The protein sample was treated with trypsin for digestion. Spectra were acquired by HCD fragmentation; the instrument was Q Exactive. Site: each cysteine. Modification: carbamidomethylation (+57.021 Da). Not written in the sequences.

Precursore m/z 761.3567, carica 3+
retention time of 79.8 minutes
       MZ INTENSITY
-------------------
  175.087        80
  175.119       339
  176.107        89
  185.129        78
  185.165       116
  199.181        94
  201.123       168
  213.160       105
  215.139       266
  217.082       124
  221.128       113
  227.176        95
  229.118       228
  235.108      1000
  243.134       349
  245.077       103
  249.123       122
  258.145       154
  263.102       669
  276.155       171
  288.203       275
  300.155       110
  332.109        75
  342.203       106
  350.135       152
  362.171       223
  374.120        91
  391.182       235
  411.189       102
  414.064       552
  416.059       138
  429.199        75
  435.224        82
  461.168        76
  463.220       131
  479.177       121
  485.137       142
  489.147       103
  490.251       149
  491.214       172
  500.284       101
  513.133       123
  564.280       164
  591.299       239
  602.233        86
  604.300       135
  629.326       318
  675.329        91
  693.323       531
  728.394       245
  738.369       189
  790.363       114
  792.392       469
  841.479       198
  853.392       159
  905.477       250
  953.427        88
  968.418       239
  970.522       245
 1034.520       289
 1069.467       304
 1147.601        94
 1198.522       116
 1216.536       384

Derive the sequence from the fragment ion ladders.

The 3+ precursor ion, m/z 761.3567, has neutral mass 2281.048 Da.

y-ion series, C-terminus onward, starting at 19.018 (water plus a proton):
y2 276.155: +257.137 = possibly E + K, or R + T (order not shown)
y3 391.182: +115.027 = D
y4 490.251: +99.069 = V
y5 591.299: +101.048 = T
y6 738.369: +147.070 = F
y7 853.392: +115.023 = D
y8 968.418: +115.026 = D
y9 1069.467: +101.049 = T
y10 1216.536: +147.069 = F
MH+ - last y ion: 1065.52 = residues left unassigned

Reading the b ions from the N-terminus, with a proton (1.007) as the start:
b2 263.102: +262.095 = possibly D + F, or M + M (order not shown)
b3 362.171: +99.069 = V
b4 491.214: +129.043 = E
b5 604.300: +113.086 = L/I
b6 675.329: +71.029 = A
b7 790.363: +115.034 = D
b8 953.427: +163.064 = Y

b 953.427 plus y 1216.536 differs from the neutral mass plus two protons by 113.10 = L/I

These singly charged ions give only part of the sequence: <262.095>VELADYLFTDDFTVD<257.137>. Any L could be I.

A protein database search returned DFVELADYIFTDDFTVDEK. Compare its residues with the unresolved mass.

262.095 Da is DF, whose residues add up to 262.095.
257.137 Da is EK, whose residues add up to 257.138.
Total: 2281.031 Da calculated, 2281.048 Da from the precursor.

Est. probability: 0.99
Explained peaks: 235.108 [a2]; 258.145 [y2-H2O]; 263.102 [b2]; 276.155 [y2]; 300.155 [LAD internal]; 332.109 [TDD internal]; 342.203 [VEL internal]; 350.135 [ADY internal]; 362.171 [b3]; 391.182 [y3]; 429.199 [ELAD internal]; 463.220 [a4]; 479.177 [FTDD internal]; 490.251 [y4]; 491.214 [b4]; 591.299 [y5]; 604.300 [b5]; 675.329 [b6]; 738.369 [y6]; 790.363 [b7]; 853.392 [y7]; 953.427 [b8]; 968.418 [y8]; 1069.467 [y9]; 1198.522 [y10-H2O]; 1216.536 [y10]